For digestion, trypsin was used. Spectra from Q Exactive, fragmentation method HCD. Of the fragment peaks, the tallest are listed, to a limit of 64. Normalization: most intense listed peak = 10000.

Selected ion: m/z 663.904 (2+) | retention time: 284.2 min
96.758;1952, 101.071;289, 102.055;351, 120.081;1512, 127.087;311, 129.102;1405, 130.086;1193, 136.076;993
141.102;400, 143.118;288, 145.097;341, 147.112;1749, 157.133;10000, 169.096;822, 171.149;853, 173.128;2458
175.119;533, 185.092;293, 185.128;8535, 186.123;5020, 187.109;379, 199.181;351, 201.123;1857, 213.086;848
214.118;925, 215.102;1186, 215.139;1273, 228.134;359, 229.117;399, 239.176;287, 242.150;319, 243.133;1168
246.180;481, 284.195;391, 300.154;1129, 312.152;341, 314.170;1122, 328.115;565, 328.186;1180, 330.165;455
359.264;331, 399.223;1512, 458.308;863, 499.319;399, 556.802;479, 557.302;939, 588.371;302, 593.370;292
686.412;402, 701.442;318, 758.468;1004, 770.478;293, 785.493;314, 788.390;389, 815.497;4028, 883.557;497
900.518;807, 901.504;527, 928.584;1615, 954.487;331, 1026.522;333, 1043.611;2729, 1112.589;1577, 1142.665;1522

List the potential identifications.
#1 AIVDLGGLQTLVK (near certain)

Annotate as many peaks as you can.
147.112 [y_1], 246.180 [y_2], 359.264 [y_3], 588.371 [y_5], 701.442 [y_6], 758.468 [y_7], 815.497 [y_8], 928.584 [y_9], 1043.611 [y_10], 1142.665 [y_11], 185.128 [b_2], 284.195 [b_3], 399.223 [b_4], 129.102 [y_1-H2O], 130.086 [y_1-NH3], 157.133 [a_2], 187.109 [internal VD-CO], 201.123 [internal DL-CO], 215.102 [internal VD], 215.139 [internal TL], 228.134 [internal LGG], 229.117 [internal DL], 242.150 [internal LQ], 328.186 [internal IVD], 101.071 [imm(Q)]
Probably mixed in: NVPDDVLDLVAR, charge 2, m/z 663.36; its peaks: 175.119 [y_1], 214.118 [b_2], 458.308 [y_4], 686.412 [y_6], 900.518 [y_8], 1112.589 [y_10]